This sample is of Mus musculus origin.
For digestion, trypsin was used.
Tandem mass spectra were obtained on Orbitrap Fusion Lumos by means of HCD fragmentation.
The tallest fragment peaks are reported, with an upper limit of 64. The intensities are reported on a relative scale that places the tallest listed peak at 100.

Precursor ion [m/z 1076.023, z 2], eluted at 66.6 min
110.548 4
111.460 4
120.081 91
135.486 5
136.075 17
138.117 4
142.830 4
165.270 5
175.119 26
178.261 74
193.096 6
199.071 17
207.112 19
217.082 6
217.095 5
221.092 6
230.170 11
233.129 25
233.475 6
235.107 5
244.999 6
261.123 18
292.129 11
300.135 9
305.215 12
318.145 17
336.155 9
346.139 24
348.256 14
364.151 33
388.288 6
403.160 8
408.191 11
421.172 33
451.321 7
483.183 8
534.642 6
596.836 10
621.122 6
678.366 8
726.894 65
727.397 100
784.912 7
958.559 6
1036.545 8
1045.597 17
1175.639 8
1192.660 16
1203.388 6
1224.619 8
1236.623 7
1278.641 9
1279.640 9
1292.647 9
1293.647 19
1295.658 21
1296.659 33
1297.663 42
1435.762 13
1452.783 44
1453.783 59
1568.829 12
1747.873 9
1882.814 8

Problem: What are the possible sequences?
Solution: (+42.01)-SSFGYDPYFSTSYK(+304.21)R, 0.99

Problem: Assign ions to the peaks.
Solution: 175.119 is y1, 958.559 is y5, 1045.597 is y6, 1192.660 is y7, 596.836 is y7^2, 678.366 is y8^2, 1452.783 is y9, 726.894 is y9^2, 217.082 is b2, 364.151 is b3, 421.172 is b4, 1175.639 is y7-NH3, 1435.762 is y9-NH3, 199.071 is b2-H2O, 346.139 is b3-H2O, 403.160 is b4-H2O, 336.155 is a3, 292.129 is internal-SFG, 408.191 is internal-PYF, 120.081 is F immonium, 136.075 is Y immonium, 305.215 is intact tag, 727.397 is y9^2 iso1, 1453.783 is y9 iso1